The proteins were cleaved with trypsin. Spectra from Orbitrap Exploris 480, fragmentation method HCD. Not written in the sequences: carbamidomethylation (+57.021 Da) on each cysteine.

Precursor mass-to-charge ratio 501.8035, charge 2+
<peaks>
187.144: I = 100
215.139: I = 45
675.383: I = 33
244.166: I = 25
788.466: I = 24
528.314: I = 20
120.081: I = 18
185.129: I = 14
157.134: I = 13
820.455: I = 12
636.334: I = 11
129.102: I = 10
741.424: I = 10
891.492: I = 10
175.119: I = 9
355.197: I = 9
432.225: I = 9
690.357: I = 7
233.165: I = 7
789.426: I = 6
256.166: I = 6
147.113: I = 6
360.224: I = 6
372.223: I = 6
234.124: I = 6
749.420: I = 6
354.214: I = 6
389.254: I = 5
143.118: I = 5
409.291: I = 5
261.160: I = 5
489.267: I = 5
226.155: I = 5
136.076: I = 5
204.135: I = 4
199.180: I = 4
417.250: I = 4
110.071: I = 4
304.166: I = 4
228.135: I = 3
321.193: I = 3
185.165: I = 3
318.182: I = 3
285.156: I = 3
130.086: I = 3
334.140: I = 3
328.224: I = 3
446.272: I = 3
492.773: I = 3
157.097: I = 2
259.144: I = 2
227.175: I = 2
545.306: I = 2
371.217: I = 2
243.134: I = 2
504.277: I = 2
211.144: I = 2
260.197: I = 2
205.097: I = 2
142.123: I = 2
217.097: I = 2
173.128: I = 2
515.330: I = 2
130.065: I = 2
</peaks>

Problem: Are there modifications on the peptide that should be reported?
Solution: No, nothing to report.

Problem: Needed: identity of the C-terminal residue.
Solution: The residue is lysine (K).

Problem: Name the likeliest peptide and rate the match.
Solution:
1) TLIFGVQPK, high

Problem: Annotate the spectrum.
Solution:
120.081  immonium F
129.102  y1-H2O
130.086  y1-NH3
147.113  y1
157.097  internal-GV
187.144  a2
199.180  internal-LI-CO
205.097  internal-FG
215.139  b2
226.155  y2-H2O
227.175  internal-LI
228.135  internal-VQ
233.165  internal-IF-CO
244.166  y2
261.160  internal-IF
285.156  internal-GVQ
304.166  internal-FGV
318.182  internal-IFG
328.224  b3
354.214  y3-H2O
355.197  y3-NH3
372.223  y3
417.250  internal-IFGV
432.225  internal-FGVQ
528.314  y5
675.383  y6
741.424  b7-H2O
788.466  y7

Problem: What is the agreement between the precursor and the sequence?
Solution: Theoretical m/z = 501.8028, thus error = +1.5 ppm.

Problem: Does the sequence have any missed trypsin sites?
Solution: None were missed.

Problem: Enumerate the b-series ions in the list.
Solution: b2 and b3.